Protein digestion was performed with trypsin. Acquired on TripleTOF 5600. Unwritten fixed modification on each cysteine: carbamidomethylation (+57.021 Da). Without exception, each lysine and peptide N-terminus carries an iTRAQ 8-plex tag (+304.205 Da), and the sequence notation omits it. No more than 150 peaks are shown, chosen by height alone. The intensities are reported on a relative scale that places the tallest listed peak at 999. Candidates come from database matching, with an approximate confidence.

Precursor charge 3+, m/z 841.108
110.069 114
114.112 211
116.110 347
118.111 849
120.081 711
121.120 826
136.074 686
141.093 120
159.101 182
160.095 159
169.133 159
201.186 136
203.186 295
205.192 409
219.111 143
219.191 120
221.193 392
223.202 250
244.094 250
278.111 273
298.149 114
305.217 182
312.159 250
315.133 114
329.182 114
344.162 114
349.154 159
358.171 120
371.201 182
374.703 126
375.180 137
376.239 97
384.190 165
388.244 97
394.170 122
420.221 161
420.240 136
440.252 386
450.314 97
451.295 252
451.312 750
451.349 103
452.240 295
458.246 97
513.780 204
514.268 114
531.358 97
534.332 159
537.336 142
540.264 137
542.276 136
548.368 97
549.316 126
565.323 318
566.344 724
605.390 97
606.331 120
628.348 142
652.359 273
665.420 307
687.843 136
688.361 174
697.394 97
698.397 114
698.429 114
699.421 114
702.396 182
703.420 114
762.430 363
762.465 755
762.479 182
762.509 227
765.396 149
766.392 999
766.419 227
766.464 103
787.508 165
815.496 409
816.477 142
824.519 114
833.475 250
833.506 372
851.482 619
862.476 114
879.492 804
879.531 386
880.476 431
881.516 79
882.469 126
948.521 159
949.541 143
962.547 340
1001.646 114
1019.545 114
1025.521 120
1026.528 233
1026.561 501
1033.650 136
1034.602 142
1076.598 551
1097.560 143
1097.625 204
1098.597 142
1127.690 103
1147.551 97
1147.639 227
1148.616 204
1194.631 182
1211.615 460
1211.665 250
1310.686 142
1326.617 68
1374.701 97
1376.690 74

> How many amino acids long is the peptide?
Its length is 18 residues.

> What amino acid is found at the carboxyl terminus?
The residue is lysine (K).

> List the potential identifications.
- M[Oxidation]LSNLFANYAGADAPVDK - near certain

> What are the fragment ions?
114.112 [reporter]; 116.110 [reporter]; 118.111 [reporter]; 121.120 [reporter]; 136.074 [imm(Y)]; 244.094 [int GAD]; 451.312 [y1]; 452.240 [b1]; 537.336 [a2]; 549.316 [y2-NH3]; 565.323 [b2]; 566.344 [y2]; 652.359 [b3]; 665.420 [y3]; 762.465 [y4]; 766.419 [b4]; 815.496 [y5-H2O]; 816.477 [y5-NH3]; 833.506 [y5]; 862.476 [b5-NH3]; 879.492 [b5]; 948.521 [y6]; 1026.528 [y17-H2O 2+]; 1026.561 [b6]; 1076.598 [y8]; 1147.639 [y9]; 1194.631 [b8-NH3]; 1211.615 [b8]; 1310.686 [y10]; 1374.701 [b9]

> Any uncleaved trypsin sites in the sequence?
No site was missed.

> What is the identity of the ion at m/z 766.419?
Ion: b4. m/z: 766.419. Corresponds to the first 4 residues (MLSN), charge 1+.

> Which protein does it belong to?
Myosin-7 (MYH7, A0ABI7YM36), residues 616 to 633 (shared; other genes: 1).